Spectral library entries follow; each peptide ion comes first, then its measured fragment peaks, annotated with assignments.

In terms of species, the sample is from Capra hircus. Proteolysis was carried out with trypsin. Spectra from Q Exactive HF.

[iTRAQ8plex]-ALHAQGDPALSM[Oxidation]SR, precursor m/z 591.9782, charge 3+
(101.071, 0.04) = imm. Q;(110.071, 1.00) = imm. H;(136.076, 0.03);
(139.087, 0.05);(141.092, 0.05);(141.105, 0.08);
(143.109, 0.04);(145.100, 0.11);(147.109, 0.13);
(149.116, 0.04);(153.108, 0.03);(159.104, 0.04);
(163.111, 0.06);(165.118, 0.03);(169.097, 0.07) = internal PA;
(175.120, 0.09) = y1;(201.182, 0.16);(203.184, 0.06);
(205.190, 0.05);(209.104, 0.05) = internal HA;(219.193, 0.11);
(221.195, 0.07);(223.201, 0.05);(262.151, 0.03) = y2;
(299.702, 0.07);(305.209, 0.09) = intact tag;(313.698, 0.28) = b3++;
(319.175, 0.04);(323.221, 0.05);(348.250, 0.03) = a1;
(349.218, 0.06) = b4++;(357.730, 0.03);(362.230, 0.05);
(364.247, 0.03);(374.230, 0.18);(375.246, 0.04);
(376.245, 0.42) = b1;(392.241, 0.33);(413.244, 0.04) = b5++;
(432.222, 0.05) = y4-CH4SO;(441.758, 0.04) = b6++;(451.315, 0.03);
(459.321, 0.09);(461.339, 0.09) = a2;(477.331, 0.09);
(487.317, 0.12);(489.330, 0.53) = b2;(496.219, 0.03) = y4;
(499.271, 0.16) = b7++;(505.326, 0.19);(545.303, 0.05) = y5-CH4SO;
(564.363, 0.15);(574.348, 0.21);(598.392, 0.04) = a3;
(616.344, 0.07) = y6-CH4SO;(626.392, 0.08) = b3;(680.341, 0.03) = y6;
(695.390, 0.04);(713.394, 0.50) = y7-CH4SO;(777.395, 0.09) = y7;
(885.448, 0.04);(996.492, 0.03);(1013.510, 0.04);
(1084.540, 0.05) = y11-CH4SO
Confidence: 99%

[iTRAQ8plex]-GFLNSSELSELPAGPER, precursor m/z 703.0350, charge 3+
(102.055, 0.29) = imm. E;(110.071, 0.06);(141.092, 0.05);
(141.105, 0.09);(145.101, 0.07);(147.109, 0.10);
(155.082, 0.05) = internal GP;(157.061, 0.05);(163.111, 0.04);
(169.098, 0.05) = internal PA;(175.119, 0.21) = y1;(183.113, 0.04);
(184.072, 0.05);(189.088, 0.04) = internal SE-CO;(199.071, 0.13) = internal SE-H2O;
(201.181, 0.10);(203.183, 0.08);(217.082, 0.14) = internal SE;
(219.192, 0.08);(221.194, 0.05);(226.119, 0.07) = internal PAG;
(227.103, 0.06) = internal PE;(227.423, 0.07);(228.135, 0.05) = internal LN;
(253.094, 0.06);(284.124, 0.04) = internal GPE;(305.208, 0.06);
(311.695, 0.05);(312.155, 0.07) = internal SEL-H2O;(313.666, 0.12) = y6++;
(330.166, 0.04) = internal SEL;(362.230, 0.22) = b1;(368.719, 0.05);
(384.189, 0.11) = y3-NH3;(401.214, 0.05) = y3;(403.227, 0.08);
(412.233, 0.06);(429.229, 0.04);(434.253, 0.16);
(437.739, 0.06);(441.207, 0.14) = y4-NH3;(446.743, 0.04);
(458.235, 0.17) = y4;(481.305, 0.16) = a2;(509.297, 0.50) = b2;
(529.274, 0.19) = y5;(574.319, 0.07);(594.389, 0.06) = a3;
(609.300, 0.14) = y6-NH3;(622.382, 0.36) = b3;(626.325, 1.00) = y6;
(736.425, 0.25) = b4;(739.409, 0.19) = y7;(805.443, 0.09) = b5-H2O;
(823.457, 0.10) = b5;(868.453, 0.10) = y8;(892.474, 0.14) = b6-H2O;
(910.486, 0.10) = b6;(955.488, 0.22) = y9;(1011.534, 0.05) = a7;
(1021.514, 0.05) = b7-H2O;(1022.514, 0.06) = b7-NH3;(1039.529, 0.30) = b7;
(1068.577, 0.08) = y10
Confidence: 99%

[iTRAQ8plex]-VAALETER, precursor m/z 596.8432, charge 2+
(102.055, 0.08) = imm. E;(112.087, 0.08) = imm. R-NH3;(139.087, 0.04);
(141.092, 0.07);(143.107, 0.04);(145.100, 0.09);
(147.109, 0.08);(157.134, 0.04) = internal AL-CO;(158.092, 0.10) = y1-NH3;
(159.103, 0.07);(163.111, 0.04);(171.113, 0.04);
(175.119, 0.56) = y1;(185.128, 0.05) = internal AL;(200.181, 0.04);
(201.181, 0.15);(203.103, 0.04) = internal ET-CO;(203.183, 0.11);
(205.191, 0.04);(213.088, 0.04) = internal ET-H2O;(219.190, 0.06);
(221.194, 0.05);(231.098, 0.09) = internal ET;(242.150, 0.12);
(243.134, 0.05) = internal LE;(256.166, 0.04) = internal AAL;(269.125, 0.09);
(287.135, 0.06) = y2-NH3;(304.165, 0.07) = y2;(304.226, 0.05);
(305.208, 0.07);(326.166, 0.04);(328.169, 0.04);
(376.286, 0.06) = a1;(388.183, 0.11) = y3-NH3;(403.275, 0.13);
(404.278, 0.20) = b1;(405.209, 0.24) = y3;(474.313, 0.06);
(475.315, 0.12) = b2;(487.750, 0.04);(516.243, 0.04) = y4-H2O;
(517.225, 0.04) = y4-NH3;(534.251, 0.13) = y4;(545.351, 0.08);
(546.350, 0.17) = b3;(647.334, 0.12) = y5;(658.430, 0.04);
(659.439, 0.06) = b4;(718.374, 0.22) = y6;(788.481, 0.04) = b5;
(789.409, 0.61) = y7;(799.391, 0.06);(844.459, 0.04);
(888.478, 1.00);(972.500, 0.05);(974.498, 0.08);
(1028.562, 0.06);(1032.574, 0.06);(1044.564, 0.06);
(1046.576, 0.19);(1049.584, 0.05);(1050.581, 0.17);
(1052.584, 0.06)
Confidence: 99%

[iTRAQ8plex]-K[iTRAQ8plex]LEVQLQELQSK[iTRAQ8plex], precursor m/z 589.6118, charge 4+
(101.071, 0.32) = imm. Q;(102.055, 0.15) = imm. E;(110.072, 0.06);
(131.118, 0.07);(136.076, 0.05);(139.087, 0.04);
(141.093, 0.07);(141.104, 0.04);(145.101, 0.09);
(147.109, 0.09);(163.112, 0.03);(197.130, 0.05);
(201.182, 0.26);(203.183, 0.16);(205.192, 0.06);
(215.140, 0.04);(219.192, 0.23);(221.195, 0.08);
(223.202, 0.04);(225.124, 0.06);(227.424, 0.12);
(228.135, 0.06);(240.099, 0.04);(241.082, 0.06);
(242.150, 0.07) = internal QL;(258.109, 0.07) = internal QE;(269.678, 0.05) = y2++;
(302.151, 0.05);(305.209, 0.11) = intact tag;(324.703, 0.06) = y3-H2O++;
(327.215, 0.05);(369.256, 0.25) = b1++;(411.801, 0.04);
(425.800, 0.21) = b2++;(451.314, 0.25) = y1;(476.325, 0.10);
(489.817, 0.10);(490.320, 0.91) = b3++;(525.858, 0.08);
(526.331, 0.03);(538.245, 0.04);(538.346, 0.34) = y2;
(539.853, 0.44) = b4++;(548.368, 0.09);(603.383, 0.11);
(603.884, 1.00) = b5++;(646.425, 0.07);(648.395, 0.05) = y3-H2O;
(649.379, 0.14) = y3-NH3;(651.427, 0.03);(659.931, 0.04);
(660.423, 0.21) = b6++;(666.404, 0.09) = y3;(668.938, 0.08);
(710.458, 0.05);(723.954, 0.04);(724.450, 0.16) = b7++;
(737.502, 0.04) = b1;(779.466, 0.03);(780.464, 0.04) = b8-NH3++;
(788.971, 0.07) = b8++;(902.563, 0.04);(979.632, 0.04) = b3;
(1078.698, 0.04) = b4
Confidence: 99%

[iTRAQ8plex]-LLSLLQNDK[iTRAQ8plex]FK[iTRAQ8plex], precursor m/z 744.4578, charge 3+
(101.071, 0.08) = imm. Q;(129.103, 0.09);(139.086, 0.07);
(141.093, 0.18);(141.103, 0.14);(143.109, 0.15);
(145.101, 0.40);(147.109, 0.39);(149.116, 0.05);
(157.097, 0.06);(159.104, 0.13);(163.111, 0.20);
(165.118, 0.11);(173.129, 0.07);(188.110, 0.05);
(201.124, 0.09);(201.182, 1.00);(203.184, 0.62);
(205.191, 0.12);(219.193, 0.55);(220.192, 0.06);
(221.195, 0.32);(227.177, 0.06);(227.423, 0.23);
(296.198, 0.15) = internal LSL-H2O;(300.702, 0.07);(304.225, 0.12);
(305.209, 0.35) = intact tag;(314.207, 0.13) = internal LSL;(390.296, 0.21) = a1;
(400.230, 0.06);(417.298, 0.05);(418.293, 1.00) = b1;
(451.316, 0.36) = y1;(503.381, 0.09) = a2;(515.841, 0.12) = y3++;
(531.377, 0.40) = b2;(573.358, 0.23) = y4++;(598.382, 0.26) = y2;
(600.399, 0.30) = b3-H2O;(618.412, 0.46) = b3;(630.870, 0.09);
(703.499, 0.10) = a4;(713.490, 0.26) = b4-H2O;(726.478, 0.14);
(731.493, 0.28) = b4;(812.492, 0.08);(841.506, 0.20);
(844.581, 0.22) = b5;(927.540, 0.08);(945.535, 0.07);
(956.532, 0.11);(964.592, 0.05);(965.095, 0.08);
(972.634, 0.12) = b6;(1003.599, 0.05);(1030.663, 0.09);
(1042.557, 0.07);(1145.715, 0.09) = y4;(1202.695, 0.08);
(1260.734, 0.05);(1397.783, 0.07);(1623.972, 0.05);
(1624.916, 0.06)
Confidence: 90%

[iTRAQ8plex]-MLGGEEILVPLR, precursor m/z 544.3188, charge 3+
(102.055, 0.62) = imm. E;(110.071, 0.12);(133.193, 0.11);
(147.109, 0.18);(175.119, 0.46) = y1;(183.149, 0.25);
(185.165, 0.16);(193.132, 0.15) = y3++;(227.424, 0.61);
(259.092, 0.14) = internal EE;(305.209, 0.25);(368.232, 0.51) = y3-NH3;
(385.200, 0.12);(385.255, 0.77) = y3;(408.257, 0.17) = a1;
(436.249, 0.79) = b1;(484.325, 0.64) = y4;(549.332, 0.30) = b2;
(597.410, 1.00) = y5;(606.362, 0.16) = b3;(663.374, 0.39) = b4;
(663.506, 0.12);(710.491, 0.40) = y6;(764.423, 0.16) = a5;
(792.420, 0.35) = b5;(893.461, 0.12);(921.467, 0.57) = b6
Confidence: 99%